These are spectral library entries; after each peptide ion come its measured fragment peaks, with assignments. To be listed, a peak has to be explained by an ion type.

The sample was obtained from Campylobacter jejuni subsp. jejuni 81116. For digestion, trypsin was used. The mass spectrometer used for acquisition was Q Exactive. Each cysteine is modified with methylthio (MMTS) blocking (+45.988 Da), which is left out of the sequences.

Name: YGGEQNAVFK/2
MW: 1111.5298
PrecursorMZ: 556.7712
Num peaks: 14
102.0551 8 immonium E
120.0810 27 immonium F
136.0757 100 immonium Y
193.0969 5 a2
203.0793 2 b2-H2O
221.0918 8 b2
294.1778 14 y2
393.2463 4 y3
464.2876 4 y4
578.3292 4 y5
689.3594 3 y6-NH3
706.3893 3 y6
892.4511 6 y8
949.4734 14 y9
Reliability: confident